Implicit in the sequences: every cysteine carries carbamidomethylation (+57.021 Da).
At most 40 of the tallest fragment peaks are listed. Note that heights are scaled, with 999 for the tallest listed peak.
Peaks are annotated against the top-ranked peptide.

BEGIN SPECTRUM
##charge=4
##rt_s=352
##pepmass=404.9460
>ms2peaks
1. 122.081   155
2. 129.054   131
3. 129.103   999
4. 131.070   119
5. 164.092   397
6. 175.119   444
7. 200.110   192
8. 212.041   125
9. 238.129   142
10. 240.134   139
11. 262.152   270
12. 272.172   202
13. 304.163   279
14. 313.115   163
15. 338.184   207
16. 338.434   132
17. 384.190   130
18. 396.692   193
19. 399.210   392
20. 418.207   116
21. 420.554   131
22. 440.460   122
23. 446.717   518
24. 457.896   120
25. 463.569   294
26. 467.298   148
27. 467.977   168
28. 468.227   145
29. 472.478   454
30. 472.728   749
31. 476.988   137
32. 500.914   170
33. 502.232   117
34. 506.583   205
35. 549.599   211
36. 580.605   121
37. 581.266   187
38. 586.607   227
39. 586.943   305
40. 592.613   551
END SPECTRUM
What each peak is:
- y(1) +R, 175.12
- y(8)²⁺, 418.21
- y(9)²⁺ +G, 446.72
- y(10)-H2O²⁺, 502.23
Suggested sequence: SPKEPGEGGGTSSDRR
P(correct): 60%
Also possible: another sequence or form (confidence 40%)

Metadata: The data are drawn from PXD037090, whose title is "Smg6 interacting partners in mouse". The sample analysed here came from Mus musculus. Sample conditions: material: testis lysate; treatment: immunoprecipitation with anti-SMG6. The sample was digested using trypsin. Spectra were acquired by HCD fragmentation; the instrument was LTQ Orbitrap Elite.